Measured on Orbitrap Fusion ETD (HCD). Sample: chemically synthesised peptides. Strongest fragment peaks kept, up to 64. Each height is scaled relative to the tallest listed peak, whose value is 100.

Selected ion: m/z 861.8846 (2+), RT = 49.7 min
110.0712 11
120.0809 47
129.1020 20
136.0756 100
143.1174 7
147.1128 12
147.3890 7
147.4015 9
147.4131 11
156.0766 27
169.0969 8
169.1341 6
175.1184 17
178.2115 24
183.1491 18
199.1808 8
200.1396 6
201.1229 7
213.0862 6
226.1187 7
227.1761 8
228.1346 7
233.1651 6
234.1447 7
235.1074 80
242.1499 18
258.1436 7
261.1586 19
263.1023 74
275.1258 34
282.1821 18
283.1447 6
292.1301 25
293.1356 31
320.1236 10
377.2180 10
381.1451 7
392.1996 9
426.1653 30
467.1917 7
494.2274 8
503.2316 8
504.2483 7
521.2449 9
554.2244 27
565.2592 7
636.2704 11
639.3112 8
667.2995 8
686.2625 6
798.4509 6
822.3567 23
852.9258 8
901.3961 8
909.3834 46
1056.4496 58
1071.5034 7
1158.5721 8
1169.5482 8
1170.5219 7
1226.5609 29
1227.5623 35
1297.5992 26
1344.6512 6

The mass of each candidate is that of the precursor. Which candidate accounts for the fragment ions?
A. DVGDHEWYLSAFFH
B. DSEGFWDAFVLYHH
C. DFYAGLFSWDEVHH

The peptide is DFYAGLFSWDEVHH (C). b and y ions with a match: 2 for A, 2 for B and 16 for C.

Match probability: 99%
Annotated peaks: 110.07 imm(H), 120.08 imm(F), 136.08 imm(Y), 156.08 y1, 233.17 int(LF-CO), 235.11 a2, 242.15 int(AGL), 261.16 int(LF), 263.10 b2, 275.13 y2-H2O, 292.13 int(YAG), 293.14 y2, 392.20 y3, 426.17 b3, 503.23 y4-H2O, 521.24 y4, 554.22 b5, 636.27 y5, 639.31 a6, 667.30 b6, 822.36 y6, 901.40 b8, 909.38 y7, 1056.45 y8, 1169.55 y9, 1226.56 y10, 1227.56 y10 iso1, 1297.60 y11